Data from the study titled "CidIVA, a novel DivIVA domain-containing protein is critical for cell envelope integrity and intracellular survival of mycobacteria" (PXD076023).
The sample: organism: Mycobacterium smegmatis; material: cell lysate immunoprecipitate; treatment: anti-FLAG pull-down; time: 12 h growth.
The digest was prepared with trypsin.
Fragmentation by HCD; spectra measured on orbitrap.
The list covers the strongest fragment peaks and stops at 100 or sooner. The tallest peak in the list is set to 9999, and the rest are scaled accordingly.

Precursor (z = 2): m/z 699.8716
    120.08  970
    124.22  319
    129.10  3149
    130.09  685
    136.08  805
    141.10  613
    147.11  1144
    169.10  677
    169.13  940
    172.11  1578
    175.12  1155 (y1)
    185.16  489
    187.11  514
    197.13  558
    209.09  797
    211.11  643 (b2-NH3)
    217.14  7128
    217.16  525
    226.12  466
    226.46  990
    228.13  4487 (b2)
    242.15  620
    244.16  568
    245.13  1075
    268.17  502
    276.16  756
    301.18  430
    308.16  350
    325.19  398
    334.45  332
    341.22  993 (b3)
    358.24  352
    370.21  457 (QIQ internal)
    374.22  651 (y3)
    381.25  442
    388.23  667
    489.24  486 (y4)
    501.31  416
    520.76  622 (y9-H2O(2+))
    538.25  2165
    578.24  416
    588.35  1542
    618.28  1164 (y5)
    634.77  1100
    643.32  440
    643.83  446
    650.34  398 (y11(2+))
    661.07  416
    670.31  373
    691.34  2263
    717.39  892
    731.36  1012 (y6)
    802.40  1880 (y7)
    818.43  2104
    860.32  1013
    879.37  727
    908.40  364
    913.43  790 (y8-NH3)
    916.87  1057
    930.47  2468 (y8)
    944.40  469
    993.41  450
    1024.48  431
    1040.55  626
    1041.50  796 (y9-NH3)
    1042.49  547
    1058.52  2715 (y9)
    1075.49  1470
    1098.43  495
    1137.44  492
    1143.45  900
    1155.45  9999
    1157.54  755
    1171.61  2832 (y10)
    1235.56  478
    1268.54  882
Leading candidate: VQIQQAIEDAQR [99%]
Modifications: none
Formula: C58H99N19O21
Calculated monoisotopic mass: 1397.7263 Da
Precursor error: +1.7 ppm
Share of listed intensity explained: 27%
Cleavages seen: 10 of 11
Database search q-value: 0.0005
Measured neutral mass: 1397.729 Da
Stretches of unproven order: A10-Q11